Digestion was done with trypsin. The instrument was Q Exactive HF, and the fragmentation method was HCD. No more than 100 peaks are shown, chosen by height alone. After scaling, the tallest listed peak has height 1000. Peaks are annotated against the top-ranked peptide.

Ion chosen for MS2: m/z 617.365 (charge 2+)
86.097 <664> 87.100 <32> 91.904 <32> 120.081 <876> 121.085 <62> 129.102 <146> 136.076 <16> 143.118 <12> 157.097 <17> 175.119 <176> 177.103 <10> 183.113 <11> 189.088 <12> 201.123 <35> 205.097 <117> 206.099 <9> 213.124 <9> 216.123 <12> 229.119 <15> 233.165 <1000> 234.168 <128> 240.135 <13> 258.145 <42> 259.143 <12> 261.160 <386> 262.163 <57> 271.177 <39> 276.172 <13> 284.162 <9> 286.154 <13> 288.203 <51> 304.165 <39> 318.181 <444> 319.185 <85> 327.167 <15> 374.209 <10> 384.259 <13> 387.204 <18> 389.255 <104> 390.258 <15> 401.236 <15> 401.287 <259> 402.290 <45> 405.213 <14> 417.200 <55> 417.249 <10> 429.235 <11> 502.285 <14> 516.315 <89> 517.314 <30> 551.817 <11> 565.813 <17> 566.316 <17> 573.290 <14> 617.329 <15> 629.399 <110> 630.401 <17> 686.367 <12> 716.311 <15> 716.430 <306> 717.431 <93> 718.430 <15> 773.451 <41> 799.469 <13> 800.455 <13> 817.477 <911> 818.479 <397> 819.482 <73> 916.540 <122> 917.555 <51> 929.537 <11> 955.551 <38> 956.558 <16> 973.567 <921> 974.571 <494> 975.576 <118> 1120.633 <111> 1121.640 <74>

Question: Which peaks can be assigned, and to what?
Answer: 175.119: y1 +R, 288.203: y2 +I, 401.287: y3 +I, 516.315: y4 +D, 629.399: y5 +L, 716.430: y6 +S, 817.477: y7 +T, 916.540: y8 +V, 973.567: y9 +G, 1120.633: y10 +F, 261.160: b2 +LF, 318.181: b3 +G, 417.249: b4 +V, 271.177: y2-NH3, 384.259: y3-NH3, 799.469: y7-H2O, 800.455: y7-NH3, 955.551: y9-H2O, 551.817: y10-H2O++, 233.165: a2, 389.255: a4, 129.102: int. GV-CO, 157.097: int. GV, 177.103: int. FG-CO, 183.113: int. VT-H2O, 189.088: int. TS, 201.123: int. VT, 205.097: int. FG, 229.119: int. LD, 240.135: int. GVT-H2O, 258.145: int. GVT, 304.165: int. FGV, 405.213: int. FGVT, 417.200: int. TSLD, 429.235: int. SLDI, 86.097: imm L/I, 120.081: imm F, 87.100: imm L/I isotope, 121.085: imm F isotope, 206.099: int. FG isotope, 234.168: a2 isotope, 262.163: b2 isotope, 319.185: b3 isotope, 390.258: a4 isotope, 402.290: y3 isotope, 517.314: y4 isotope, 630.401: y5 isotope, 717.431: y6 isotope, 718.430: y6 2nd isotope, 818.479: y7 isotope, 819.482: y7 2nd isotope, 956.558: y9-H2O isotope, 974.571: y9 isotope, 975.576: y9 2nd isotope, 1121.640: y10 isotope

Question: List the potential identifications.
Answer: LFGVTSLDIIR (0.99)